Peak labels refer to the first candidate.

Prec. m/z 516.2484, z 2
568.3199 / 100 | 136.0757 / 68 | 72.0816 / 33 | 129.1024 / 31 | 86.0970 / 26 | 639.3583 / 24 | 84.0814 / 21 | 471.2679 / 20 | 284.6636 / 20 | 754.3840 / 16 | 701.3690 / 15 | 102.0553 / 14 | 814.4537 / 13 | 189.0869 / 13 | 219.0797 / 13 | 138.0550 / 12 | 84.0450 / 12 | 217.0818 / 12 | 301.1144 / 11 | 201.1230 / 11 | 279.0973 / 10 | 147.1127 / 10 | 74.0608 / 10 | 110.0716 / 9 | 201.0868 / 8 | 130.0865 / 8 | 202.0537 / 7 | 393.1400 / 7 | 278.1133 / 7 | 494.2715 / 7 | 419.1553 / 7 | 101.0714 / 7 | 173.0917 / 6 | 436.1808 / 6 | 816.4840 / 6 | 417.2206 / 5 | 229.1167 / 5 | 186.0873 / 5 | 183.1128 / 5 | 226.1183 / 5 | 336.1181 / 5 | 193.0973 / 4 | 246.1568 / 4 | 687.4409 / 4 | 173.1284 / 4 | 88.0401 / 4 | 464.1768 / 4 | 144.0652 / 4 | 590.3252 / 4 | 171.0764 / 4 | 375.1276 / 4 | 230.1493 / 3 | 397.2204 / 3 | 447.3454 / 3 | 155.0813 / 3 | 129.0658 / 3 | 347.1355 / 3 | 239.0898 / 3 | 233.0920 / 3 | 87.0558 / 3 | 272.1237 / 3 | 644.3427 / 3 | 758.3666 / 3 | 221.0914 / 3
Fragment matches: 246.16 y2 +GR(+14.02) | 471.27 y4 +PQ | 568.32 y5 +P | 284.66 y5^2+ | 639.36 y6 +A | 754.38 y7 +D | 278.11 b3 +GGY | 393.14 b4 +D | 464.18 b5 +A | 375.13 b4-H2O | 87.06 a2 | 436.18 a5 | 336.12 internal-GYD | 84.05 imm Q-NH3 | 88.04 imm D | 101.07 imm Q | 136.08 imm Y
Potential peptides:
1. GGYDAPPQGR(+14.02) (good, 85%)
Formula: C44H66N14O15
Precursor error: -0.9 ppm
Cleavages seen: 5 of 9
Precursor neutral mass: 1030.482 Da

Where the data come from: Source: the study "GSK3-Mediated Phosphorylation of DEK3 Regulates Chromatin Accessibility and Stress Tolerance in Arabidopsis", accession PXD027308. Sample source (organism): Arabidopsis thaliana. Sample conditions: material: seedling nuclei; time: 10 days old; genotype: DEK3 T313A-GFP (phospho-null); treatment: GFP immunoprecipitation; extract: anti-GFP pull-down of cross-linked nuclear extract. Digestion: trypsin. Data were collected with HCD fragmentation on Q Exactive.